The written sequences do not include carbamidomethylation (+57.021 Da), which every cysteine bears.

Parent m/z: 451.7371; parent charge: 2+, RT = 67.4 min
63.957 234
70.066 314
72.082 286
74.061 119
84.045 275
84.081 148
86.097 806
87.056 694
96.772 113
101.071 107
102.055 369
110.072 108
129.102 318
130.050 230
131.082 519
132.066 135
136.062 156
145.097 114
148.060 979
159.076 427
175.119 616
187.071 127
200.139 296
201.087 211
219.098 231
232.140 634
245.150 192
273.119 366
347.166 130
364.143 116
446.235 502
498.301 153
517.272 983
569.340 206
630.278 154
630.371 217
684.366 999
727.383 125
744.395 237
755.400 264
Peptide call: VRELADAE, 0.90
Mods: none | Precursor error: +10.1 ppm | Cleavages seen: 4 of 7 | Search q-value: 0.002 | Precursor neutral mass: 901.460 Da | Termini: one end was not made by the enzyme | Order not shown by the fragments: V1-L4
Peak identities: 684.366 [b6], 148.060 [y1], 86.097 [imm. L/I], 102.055 [imm. E], 72.082 [imm. V], 84.045 [imm. E-H2O], 755.400 [b7], 219.098 [y2], 130.050 [y1-H2O], 201.087 [y2-H2O], 569.340 [b5], 498.301 [b4]

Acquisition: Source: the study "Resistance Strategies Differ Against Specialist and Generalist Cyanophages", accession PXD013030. Recorded for this sample: organism: Synechococcus; treatment: cyanophage infection. Proteins were subjected to digestion with trypsin. MS2 spectra: HCD, acquired on Q Exactive.